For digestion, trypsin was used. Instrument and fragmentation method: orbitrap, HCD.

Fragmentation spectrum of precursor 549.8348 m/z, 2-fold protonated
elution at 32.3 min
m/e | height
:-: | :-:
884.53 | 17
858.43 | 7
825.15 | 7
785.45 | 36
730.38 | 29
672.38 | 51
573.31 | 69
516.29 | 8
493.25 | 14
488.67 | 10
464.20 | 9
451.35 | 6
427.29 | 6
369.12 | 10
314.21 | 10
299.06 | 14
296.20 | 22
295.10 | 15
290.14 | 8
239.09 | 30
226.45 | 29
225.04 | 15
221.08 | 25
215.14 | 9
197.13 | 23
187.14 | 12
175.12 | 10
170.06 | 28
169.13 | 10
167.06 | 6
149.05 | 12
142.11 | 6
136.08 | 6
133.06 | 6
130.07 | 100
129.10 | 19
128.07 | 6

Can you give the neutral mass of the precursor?
Multiplying (m/z − 1.00728) by 2 gives a neutral mass of 1097.655 Da.

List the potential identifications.
ITVLVGGVGGAR, firm

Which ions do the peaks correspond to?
{"175.12": "y1", "187.14": "a2", "197.13": "b2-H2O", "215.14": "b2", "296.20": "b3-H2O", "314.21": "b3", "427.29": "b4", "516.29": "y6", "573.31": "y7", "672.38": "y8", "785.45": "y9", "884.53": "y10"}

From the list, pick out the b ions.
b2, b3 and b4.